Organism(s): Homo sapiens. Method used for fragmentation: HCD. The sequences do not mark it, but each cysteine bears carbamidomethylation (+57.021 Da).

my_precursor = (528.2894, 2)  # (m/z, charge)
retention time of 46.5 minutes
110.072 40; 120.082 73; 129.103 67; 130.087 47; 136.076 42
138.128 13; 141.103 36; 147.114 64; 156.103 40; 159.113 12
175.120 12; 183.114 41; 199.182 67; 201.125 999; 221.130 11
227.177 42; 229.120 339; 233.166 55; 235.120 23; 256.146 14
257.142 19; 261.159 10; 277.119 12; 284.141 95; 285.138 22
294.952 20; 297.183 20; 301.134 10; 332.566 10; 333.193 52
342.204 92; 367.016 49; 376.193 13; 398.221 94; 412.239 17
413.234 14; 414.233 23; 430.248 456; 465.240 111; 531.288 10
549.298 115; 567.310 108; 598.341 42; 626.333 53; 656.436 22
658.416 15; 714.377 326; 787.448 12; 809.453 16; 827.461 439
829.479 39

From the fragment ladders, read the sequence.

The neutral mass calculated from the precursor m/z 528.2894 and charge 2+ is 1054.564 Da.

y-ion series, C-terminus onward, starting at 19.018 (water plus a proton):
y1 147.114: +128.096 = K
y2 333.193: +186.079 = W
y3 430.248: +97.055 = P
y4 567.310: +137.062 = H
y5 714.377: +147.067 = F
y6 827.461: +113.084 = L/I
MH+ - last y ion: 228.11 = a gap, perhaps D + L/I, or E + V, or M + P

b ladder (N-terminus first), start = proton (1.007):
b2 229.120: +228.113 = a gap, perhaps D + L/I, or E + V, or M + P
b3 342.204: +113.084 = L/I
b5 626.333: +284.129 = a gap, perhaps F + H
Mass difference, last b ion to MH+ minus H2O: 411.23 = a gap of unknown composition

Reading, N- to C-terminus: <228.113>LFHPWK (unresolved stretches are given as masses). L stands for leucine or isoleucine, which have the same mass.

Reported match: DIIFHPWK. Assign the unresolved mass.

DI weighs 228.111, for the gap of 228.113.
Whole peptide: calculated 1054.560 Da, measured 1054.564.

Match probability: 99%
Annotated peaks: 110.07 (immonium H), 120.08 (immonium F), 129.10 (y1-H2O), 130.09 (y1-NH3), 147.11 (y1), 199.18 (internal-II-CO), 201.13 (a2), 227.18 (internal-II), 229.12 (b2), 233.17 (internal-IF-CO), 235.12 (internal-HP), 256.15 (internal-PW-CO), 257.14 (internal-FH-CO), 261.16 (internal-IF), 284.14 (internal-PW), 285.14 (internal-FH), 333.19 (y2), 342.20 (b3), 398.22 (internal-IFH), 412.24 (y3-H2O), 414.23 (y6^2), 430.25 (y3), 549.30 (y4-H2O), 567.31 (y4), 598.34 (a5), 626.33 (b5), 714.38 (y5), 827.46 (y6)